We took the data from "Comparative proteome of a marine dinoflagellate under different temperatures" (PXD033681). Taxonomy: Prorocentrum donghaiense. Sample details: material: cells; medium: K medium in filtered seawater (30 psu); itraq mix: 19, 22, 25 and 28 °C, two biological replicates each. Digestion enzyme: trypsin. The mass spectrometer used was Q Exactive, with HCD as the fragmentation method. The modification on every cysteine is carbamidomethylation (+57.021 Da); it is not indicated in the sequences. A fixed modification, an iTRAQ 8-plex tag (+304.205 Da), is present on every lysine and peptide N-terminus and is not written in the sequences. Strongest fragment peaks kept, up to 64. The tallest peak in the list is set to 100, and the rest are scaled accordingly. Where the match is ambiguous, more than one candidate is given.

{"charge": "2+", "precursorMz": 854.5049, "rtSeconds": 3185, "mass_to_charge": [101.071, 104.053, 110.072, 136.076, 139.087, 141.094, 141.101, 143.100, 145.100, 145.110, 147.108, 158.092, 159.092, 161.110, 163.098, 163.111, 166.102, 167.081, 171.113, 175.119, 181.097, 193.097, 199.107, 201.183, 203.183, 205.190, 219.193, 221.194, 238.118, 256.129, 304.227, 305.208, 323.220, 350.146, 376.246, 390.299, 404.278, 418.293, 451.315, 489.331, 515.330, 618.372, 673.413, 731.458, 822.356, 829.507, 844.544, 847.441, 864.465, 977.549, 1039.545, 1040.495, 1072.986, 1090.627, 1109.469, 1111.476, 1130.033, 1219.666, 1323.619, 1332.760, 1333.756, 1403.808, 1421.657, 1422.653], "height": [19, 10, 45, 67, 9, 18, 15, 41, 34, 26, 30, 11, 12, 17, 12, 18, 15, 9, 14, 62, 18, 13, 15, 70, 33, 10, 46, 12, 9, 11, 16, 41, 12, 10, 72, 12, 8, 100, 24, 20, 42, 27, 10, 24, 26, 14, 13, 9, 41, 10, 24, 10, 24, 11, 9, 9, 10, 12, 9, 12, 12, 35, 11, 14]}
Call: AIELLPHDLAVGR - 0.99
PTMs: only the fixed ones; Formula: C70[13C]7H130N21[15N]O21; Precursor mass error: -2.0 ppm; Share of listed intensity explained: 30%; Measured neutral mass: 1706.995 Da; Order not fixed by the main ion series: P6-D8, L9-G12
What each peak is:
- b1, 376.246
- y1, 175.119
- Imm-H, 110.072
- y5, 515.330
- y8, 864.465
- b3, 618.372
- b4, 731.458
- b2, 489.331
- b5, 844.544
- y12 iso1, 1333.756
- y11, 1219.666
- y12, 1332.760
- y10, 1090.627
- y1-NH3, 158.092
- y9, 977.549
- internal-PHD, 350.146
- y8-NH3, 847.441